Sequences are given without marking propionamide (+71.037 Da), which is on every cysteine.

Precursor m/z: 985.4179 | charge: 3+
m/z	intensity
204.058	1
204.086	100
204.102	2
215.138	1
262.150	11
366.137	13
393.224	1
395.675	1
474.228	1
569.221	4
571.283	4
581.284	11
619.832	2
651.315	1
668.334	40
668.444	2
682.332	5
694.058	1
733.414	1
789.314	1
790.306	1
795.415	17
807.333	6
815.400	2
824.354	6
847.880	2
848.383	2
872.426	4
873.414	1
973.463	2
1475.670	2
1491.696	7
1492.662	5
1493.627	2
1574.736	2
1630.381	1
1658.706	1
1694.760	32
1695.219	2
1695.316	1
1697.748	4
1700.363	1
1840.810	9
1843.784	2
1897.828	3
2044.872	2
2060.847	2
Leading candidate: FENQTGFPPPDSR with an N-glycan of about 1461 Da, composition not settled, taking the precursor as the M+2 isotope peak 0.90
Measured neutral mass: 2953.232 Da
Annotation: 204.086 (HexNAc); 262.150 (y2); 366.137 (HexHexNAc); 474.228 (y4); 571.283 (y5); 651.315 (y6-NH3); 668.334 (y6); 807.333 (b7-NH3); 815.400 (y7); 824.354 (b7); 847.880 (Y1++); 848.383 (Y1++ M+1); 872.426 (y8); 973.463 (y9); 1491.696 (Y0); 1694.760 (Y1); 1897.828 (Y2)

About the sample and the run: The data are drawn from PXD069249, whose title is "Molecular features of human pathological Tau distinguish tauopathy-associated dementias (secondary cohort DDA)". Organism: Homo sapiens. Sample details: material: brain tissue, Brodmann area 39; extract: sarkosyl-insoluble fraction; clinical group: corticobasal degeneration. Cleaved with trypsin. Instrument = Q Exactive HF; fragmentation = HCD.